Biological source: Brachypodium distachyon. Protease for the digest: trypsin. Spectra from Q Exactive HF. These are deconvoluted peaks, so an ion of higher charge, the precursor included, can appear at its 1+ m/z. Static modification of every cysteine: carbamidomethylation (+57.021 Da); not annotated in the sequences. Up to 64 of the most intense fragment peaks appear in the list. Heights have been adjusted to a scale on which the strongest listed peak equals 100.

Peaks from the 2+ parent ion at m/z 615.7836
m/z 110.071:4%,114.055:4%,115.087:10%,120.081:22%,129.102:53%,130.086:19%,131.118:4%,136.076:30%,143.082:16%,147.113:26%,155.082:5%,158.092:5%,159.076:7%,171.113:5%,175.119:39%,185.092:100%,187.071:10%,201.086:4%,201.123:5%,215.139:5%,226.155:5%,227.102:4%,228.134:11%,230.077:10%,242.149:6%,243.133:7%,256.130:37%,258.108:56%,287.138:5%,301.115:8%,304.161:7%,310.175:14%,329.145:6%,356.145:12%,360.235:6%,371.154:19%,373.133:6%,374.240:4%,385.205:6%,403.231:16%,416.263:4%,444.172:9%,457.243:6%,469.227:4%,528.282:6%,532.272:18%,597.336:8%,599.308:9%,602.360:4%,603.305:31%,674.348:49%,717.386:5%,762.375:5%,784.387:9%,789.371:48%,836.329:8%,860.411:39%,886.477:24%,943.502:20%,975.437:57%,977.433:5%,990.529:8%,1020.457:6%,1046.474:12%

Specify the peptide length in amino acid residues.
12 residues long.

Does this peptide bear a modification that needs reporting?
Yes, it carries acetylation on the N-terminus.

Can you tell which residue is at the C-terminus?
Arginine, i.e. R.

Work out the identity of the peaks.
114.055: b1 | 115.087: int. AA-CO | 143.082: int. AA | 158.092: y1-NH3 | 159.076: int. AD-CO | 175.119: y1 | 185.092: b2 | 187.071: int. AD | 201.086: int. AE | 228.134: a3 | 256.130: b3 | 258.108: int. AAD | 287.138: y2-NH3 | 304.161: y2 | 329.145: int. AADA | 371.154: b4 | 373.133: int. ADAD | 403.231: y3 | 532.272: y4 | 603.305: y5 | 674.348: y6 | 789.371: y7 | 860.411: y8 | 975.437: y9 | 1046.474: y10

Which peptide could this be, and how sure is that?
[Acetyl]-AAADADAAEVER (secure, 99%)

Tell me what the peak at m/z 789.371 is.
The signal at m/z 789.371 is annotated y7: the last 7 residues (DAAEVER), charge 1+.

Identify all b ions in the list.
b1, b2, b3 and b4.

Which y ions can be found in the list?
y1, y2, y3, y4, y5, y6, y7, y8, y9 and y10.

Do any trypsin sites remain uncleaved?
No missed sites.